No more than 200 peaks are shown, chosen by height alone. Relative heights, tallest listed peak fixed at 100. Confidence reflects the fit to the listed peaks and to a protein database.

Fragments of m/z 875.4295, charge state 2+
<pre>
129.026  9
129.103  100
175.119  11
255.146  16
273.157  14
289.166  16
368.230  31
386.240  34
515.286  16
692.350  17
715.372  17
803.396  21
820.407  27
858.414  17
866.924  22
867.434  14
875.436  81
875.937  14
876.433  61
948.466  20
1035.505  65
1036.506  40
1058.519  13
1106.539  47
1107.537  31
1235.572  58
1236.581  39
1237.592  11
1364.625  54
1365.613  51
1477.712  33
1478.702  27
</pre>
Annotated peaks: {"175.119": "y1", "289.166": "y2", "692.350": "y5", "820.407": "y6", "948.466": "y7", "1035.505": "y8", "1106.539": "y9", "1235.572": "y10", "1364.625": "y11", "1477.712": "y12", "803.396": "y13^2+", "273.157": "b3", "386.240": "b4", "515.286": "b5", "715.372": "b7", "1058.519": "b10", "255.146": "b3-18", "368.230": "b4-18", "866.924": "precursor-17^2+", "875.436": "precursor^2+", "875.937": "precursor^2+ iso1", "1036.506": "y8 iso1", "1107.537": "y9 iso1", "1236.581": "y10 iso1", "1237.592": "y10 iso2"}
Call: GSKLEEASQQQQFNR
Posterior probability: 99%
Modified residues: none
Molecular formula: C72H116N24O27
Precursor mass error: +0.2 ppm
Explained intensity: 73%
Cleavages seen: 11 of 14
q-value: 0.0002
Measured neutral mass: 1748.844 Da

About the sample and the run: Proteolysis: trypsin. Spectrometer: Q Exactive HF.